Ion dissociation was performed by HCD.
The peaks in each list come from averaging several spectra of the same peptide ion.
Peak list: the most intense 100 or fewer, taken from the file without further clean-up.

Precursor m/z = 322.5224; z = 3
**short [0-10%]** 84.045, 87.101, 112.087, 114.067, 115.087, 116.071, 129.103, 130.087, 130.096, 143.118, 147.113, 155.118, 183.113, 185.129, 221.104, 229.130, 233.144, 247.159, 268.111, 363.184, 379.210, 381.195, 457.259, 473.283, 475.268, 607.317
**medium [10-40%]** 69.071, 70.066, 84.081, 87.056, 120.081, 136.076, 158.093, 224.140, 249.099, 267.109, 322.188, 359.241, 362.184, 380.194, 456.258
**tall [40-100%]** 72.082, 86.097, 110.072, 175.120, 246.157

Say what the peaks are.
84.045: imm(E-H2O), 86.097: imm(L/I), 87.056: imm(N), 87.101: imm(L/I) isotope, 110.072: imm(H), 112.087: imm(R-NH3), 158.093: y1-NH3+, 175.120: y1+, 185.129: internal-LA, 229.130: y2-NH3+, 246.157: y2+, 247.159: y2+ isotope, 249.099: b2-H2O+, 267.109: b2+, 268.111: b2+ isotope, 359.241: y3+, 362.184: b3-H2O+, 363.184: b3-H2O+ isotope, 380.194: b3+, 381.195: b3+ isotope, 456.258: y4-NH3+, 457.259: y4-NH3+ isotope, 473.283: y4+, 475.268: b4-H2O+, 607.317: b5+

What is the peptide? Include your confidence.
EHIINLAR
Confidence: secure, 99%

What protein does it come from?
tRNA sulfurtransferase (thiI, P77718), residues 322 to 329.

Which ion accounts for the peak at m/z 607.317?
The peak at m/z 607.317 is assigned to b5+, which represents the first 5 residues (EHIIN), charge 1+.

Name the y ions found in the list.
y1, y2, y3 and y4.

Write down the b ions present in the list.
b2, b3 and b5.